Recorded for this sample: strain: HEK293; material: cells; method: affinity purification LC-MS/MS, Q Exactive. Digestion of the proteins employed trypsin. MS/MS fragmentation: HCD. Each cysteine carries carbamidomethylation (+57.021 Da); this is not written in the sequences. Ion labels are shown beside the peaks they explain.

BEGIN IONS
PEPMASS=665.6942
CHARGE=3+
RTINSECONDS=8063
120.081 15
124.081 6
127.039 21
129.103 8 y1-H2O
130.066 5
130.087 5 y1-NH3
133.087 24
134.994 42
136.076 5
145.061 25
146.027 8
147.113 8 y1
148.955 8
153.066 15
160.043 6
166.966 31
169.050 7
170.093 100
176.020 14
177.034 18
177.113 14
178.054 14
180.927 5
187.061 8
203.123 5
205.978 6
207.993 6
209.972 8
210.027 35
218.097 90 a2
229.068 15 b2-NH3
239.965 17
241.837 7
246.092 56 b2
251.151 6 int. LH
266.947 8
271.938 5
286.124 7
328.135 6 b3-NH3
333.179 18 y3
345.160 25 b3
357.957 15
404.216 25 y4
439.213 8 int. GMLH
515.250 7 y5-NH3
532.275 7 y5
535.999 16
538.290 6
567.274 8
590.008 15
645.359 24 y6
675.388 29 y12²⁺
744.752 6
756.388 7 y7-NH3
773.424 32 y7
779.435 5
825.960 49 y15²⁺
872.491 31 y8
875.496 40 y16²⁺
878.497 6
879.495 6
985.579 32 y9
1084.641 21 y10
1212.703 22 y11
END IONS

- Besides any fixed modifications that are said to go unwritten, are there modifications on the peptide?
  Nope.

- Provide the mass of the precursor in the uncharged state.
  Take the m/z, subtract 1.00728, multiply what remains by 3, and you get 1994.061 Da.

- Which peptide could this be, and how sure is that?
  #1 NMVGMLHQVLVQLQAGEK - 99%

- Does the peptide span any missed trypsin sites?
  Count: 0.

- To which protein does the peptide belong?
  Tetratricopeptide repeat protein 28 (TTC28, Q96AY4), residues 1855 to 1872.